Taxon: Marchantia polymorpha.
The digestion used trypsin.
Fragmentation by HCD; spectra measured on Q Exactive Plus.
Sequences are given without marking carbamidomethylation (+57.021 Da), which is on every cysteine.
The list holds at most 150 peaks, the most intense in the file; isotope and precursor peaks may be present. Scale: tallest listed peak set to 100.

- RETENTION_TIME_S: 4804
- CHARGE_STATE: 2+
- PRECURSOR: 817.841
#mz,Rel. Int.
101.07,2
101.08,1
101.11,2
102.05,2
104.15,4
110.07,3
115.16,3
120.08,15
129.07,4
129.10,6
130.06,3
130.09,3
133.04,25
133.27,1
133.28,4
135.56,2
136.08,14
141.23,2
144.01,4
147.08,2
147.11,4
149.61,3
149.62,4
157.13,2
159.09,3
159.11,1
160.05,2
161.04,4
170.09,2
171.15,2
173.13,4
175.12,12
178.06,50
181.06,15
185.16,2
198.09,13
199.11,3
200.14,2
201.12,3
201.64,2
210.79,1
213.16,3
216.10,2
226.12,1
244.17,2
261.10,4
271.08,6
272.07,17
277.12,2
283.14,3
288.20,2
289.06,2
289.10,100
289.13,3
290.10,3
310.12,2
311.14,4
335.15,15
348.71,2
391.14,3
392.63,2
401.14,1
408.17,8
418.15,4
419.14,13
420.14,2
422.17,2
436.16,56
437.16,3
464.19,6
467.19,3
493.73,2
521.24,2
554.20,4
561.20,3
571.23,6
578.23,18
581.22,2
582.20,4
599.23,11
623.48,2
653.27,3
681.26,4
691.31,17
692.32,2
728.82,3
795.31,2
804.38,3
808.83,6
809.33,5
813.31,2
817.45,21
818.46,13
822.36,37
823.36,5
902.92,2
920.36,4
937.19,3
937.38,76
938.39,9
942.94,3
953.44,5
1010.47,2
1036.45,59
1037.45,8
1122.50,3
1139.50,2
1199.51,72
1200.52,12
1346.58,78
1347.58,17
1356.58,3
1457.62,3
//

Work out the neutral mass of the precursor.
1633.667 Da = 2 × (m/z − 1.00728).

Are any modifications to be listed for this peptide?
Modifications to report: none.

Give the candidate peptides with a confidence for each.
CQFYVDMLNECR
Confidence in the match: very strong, 99%
Could also be: n/a

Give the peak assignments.
m/z 289.10: b2
m/z 1346.58: y10
m/z 937.38: y7
m/z 1199.51: y9
m/z 1036.45: y8
m/z 436.16: b3
m/z 822.36: y6
m/z 133.04: a1
m/z 578.23: y4
m/z 691.31: y5
m/z 272.07: b2-17
m/z 1347.58: y10 iso1
m/z 120.08: immonium F
m/z 335.15: y2
m/z 136.08: immonium Y
m/z 419.14: b3-17
m/z 175.12: y1
m/z 1200.52: y9 iso1
m/z 599.23: b4
m/z 938.39: y7 iso1
m/z 1037.45: y8 iso1
m/z 408.17: a3
m/z 808.83: p-18(2+)
m/z 271.08: b2-18
m/z 464.19: y3
m/z 571.23: a4
m/z 809.33: p-18(2+) iso1
m/z 823.36: y6 iso1
m/z 418.15: b3-18
m/z 261.10: a2
m/z 582.20: b4-17
m/z 920.36: y7-17
m/z 311.14: int. FY
m/z 681.26: b5-17
m/z 1457.62: y11-17
m/z 283.14: int. FY-28
m/z 728.82: y11-18(2+)
m/z 290.10: b2 iso1
m/z 561.20: y4-17
m/z 692.32: y5 iso1
m/z 581.22: b4-18
m/z 102.05: immonium E
m/z 795.31: b6-18
m/z 101.07: immonium Q
m/z 420.14: b3-17 iso1

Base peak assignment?
mz=289.10; ion=b2; description=the first 2 residues (CQ), charge 1+